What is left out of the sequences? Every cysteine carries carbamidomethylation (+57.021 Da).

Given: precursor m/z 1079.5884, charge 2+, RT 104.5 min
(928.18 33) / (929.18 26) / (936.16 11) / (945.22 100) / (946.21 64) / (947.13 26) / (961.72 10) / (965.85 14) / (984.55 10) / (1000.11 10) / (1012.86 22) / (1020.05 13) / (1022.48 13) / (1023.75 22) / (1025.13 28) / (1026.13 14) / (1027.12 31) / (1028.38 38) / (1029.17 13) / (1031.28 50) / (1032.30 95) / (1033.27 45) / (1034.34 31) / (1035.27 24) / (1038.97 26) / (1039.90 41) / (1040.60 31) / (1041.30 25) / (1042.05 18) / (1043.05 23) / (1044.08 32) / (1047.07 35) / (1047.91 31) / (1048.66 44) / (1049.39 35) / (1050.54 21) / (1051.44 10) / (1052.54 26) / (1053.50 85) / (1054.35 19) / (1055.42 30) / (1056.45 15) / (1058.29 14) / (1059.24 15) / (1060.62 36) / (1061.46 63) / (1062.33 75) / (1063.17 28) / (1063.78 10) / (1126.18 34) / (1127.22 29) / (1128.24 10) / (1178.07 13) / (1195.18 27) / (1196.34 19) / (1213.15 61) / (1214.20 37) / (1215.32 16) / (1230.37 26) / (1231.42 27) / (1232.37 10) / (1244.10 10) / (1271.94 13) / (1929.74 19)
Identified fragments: -
Putative peptide: unidentified

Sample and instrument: The enzyme used for digestion was trypsin. Fragmentation: CID. Fragment masses are of low resolution, good to about 0.5 m/z.